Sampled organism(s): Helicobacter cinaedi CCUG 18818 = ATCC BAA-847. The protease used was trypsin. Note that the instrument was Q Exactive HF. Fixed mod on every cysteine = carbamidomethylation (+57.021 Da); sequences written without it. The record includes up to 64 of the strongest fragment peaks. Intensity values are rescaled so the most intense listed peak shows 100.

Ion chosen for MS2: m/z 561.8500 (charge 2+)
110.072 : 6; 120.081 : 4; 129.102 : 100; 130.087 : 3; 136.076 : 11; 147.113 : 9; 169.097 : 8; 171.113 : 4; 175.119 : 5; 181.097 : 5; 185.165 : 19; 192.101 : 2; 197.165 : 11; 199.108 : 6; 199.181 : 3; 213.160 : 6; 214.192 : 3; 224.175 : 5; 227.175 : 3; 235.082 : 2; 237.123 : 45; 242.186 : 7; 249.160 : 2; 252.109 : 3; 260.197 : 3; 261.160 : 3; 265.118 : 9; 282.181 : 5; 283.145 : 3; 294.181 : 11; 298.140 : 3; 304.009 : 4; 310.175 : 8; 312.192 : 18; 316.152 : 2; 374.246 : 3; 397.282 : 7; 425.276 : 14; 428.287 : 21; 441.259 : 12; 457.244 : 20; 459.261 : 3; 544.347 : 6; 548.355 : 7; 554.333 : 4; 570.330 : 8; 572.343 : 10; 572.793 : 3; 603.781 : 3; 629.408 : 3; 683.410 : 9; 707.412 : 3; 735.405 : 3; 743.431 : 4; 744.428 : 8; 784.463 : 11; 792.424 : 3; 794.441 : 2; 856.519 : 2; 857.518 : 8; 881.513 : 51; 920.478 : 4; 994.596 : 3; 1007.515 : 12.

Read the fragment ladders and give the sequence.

Neutral precursor mass: 1121.685 Da, from m/z 561.8500 at charge 2+.

y ions, from the C-terminus, starting at water plus a proton (19.018):
y1 147.113: +128.095 = K
y2 310.175: +163.062 = Y
y3 457.244: +147.069 = F
y4 570.330: +113.086 = L/I
y5 683.410: +113.080 = L/I
y6 784.463: +101.053 = T
y7 881.513: +97.050 = P
y8 994.596: +113.083 = L/I
Taking the last y ion from MH+ leaves 128.10 = K

KIPTLIFYK, calculated mass 1121.685 Da, is the peptide that was matched. Telling L from I takes more than these masses.

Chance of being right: 99%
Annotated peaks: y1 at 147.11; y2 at 310.18; y3 at 457.24; y4 at 570.33; y5 at 683.41; y6 at 784.46; y7 at 881.51; y7(2+) at 441.26; y8 at 994.60; b2 at 242.19; y1-H2O at 129.10; y1-NH3 at 130.09; b2-H2O at 224.18; a2 at 214.19; internal-IPT-H2O at 294.18; internal-IPT at 312.19; internal-LIF at 374.25; internal-IPTL at 425.28; internal-PTLIF at 572.34; internal-PTLIFY at 735.41; Imm-F at 120.08; Imm-Y at 136.08
Likely interfering peptide: VILVNHSQEDFIIR, 3+, precursor 561.65. Ions: y1 at 175.12; b2 at 213.16; y4 at 548.36; y6 at 792.42; y7 at 920.48; y8 at 1007.52